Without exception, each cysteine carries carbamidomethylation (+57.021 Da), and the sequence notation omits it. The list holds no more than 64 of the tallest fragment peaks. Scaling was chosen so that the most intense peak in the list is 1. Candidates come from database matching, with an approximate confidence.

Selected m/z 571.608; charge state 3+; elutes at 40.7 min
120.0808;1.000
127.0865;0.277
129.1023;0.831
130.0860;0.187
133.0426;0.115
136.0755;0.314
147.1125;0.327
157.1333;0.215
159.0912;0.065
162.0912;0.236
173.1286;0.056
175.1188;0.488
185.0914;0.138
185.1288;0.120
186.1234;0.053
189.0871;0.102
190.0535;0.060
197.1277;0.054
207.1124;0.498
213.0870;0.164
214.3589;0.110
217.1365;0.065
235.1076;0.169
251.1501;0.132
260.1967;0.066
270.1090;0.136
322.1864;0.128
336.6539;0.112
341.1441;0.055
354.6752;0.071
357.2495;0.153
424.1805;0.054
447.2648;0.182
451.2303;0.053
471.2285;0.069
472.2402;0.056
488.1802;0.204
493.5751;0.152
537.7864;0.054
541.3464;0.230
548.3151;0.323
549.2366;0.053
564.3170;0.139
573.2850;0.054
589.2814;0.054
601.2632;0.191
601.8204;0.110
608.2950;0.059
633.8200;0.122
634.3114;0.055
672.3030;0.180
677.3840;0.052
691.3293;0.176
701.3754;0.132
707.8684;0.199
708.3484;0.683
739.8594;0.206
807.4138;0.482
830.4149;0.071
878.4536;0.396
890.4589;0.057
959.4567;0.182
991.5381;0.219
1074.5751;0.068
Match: FSPDGAM[Oxidation]LAVCTGSKR (0.99)
Modified residues: oxidation on M7
Matched intensity: 57%
Bond coverage: 10 of 15
Taxon: Dreissena polymorpha
Precursor neutral mass: 1711.802 Da
Assignments:
120.0808	F immonium
133.0426	C(cam) immonium
157.1333	int(LA-CO)
175.1188	y1
185.0914	int(SP)
185.1288	int(LA)
207.1124	a2
213.0870	int(PD)
235.1076	b2
270.1090	int(PDG)
341.1441	int(PDGA)
354.6752	y6++
447.2648	y4
488.1802	int(PDGAM[Oxidation])
493.5751	y14+++
548.3151	y5
601.2632	int(PDGAM[Oxidation]L)
601.8204	y12-CH4SO++
633.8200	y12++
691.3293	y13++
708.3484	y6
739.8594	y14++
807.4138	y7
878.4536	y8
991.5381	y9
1074.5751	y10-CH4SO

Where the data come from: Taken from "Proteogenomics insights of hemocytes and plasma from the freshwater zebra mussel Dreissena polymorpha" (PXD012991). The sample originates from Dreissena polymorpha. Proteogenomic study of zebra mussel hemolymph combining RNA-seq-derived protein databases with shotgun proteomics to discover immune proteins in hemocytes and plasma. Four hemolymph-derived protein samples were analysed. Cleaved with trypsin. Source instrument: Q Exactive.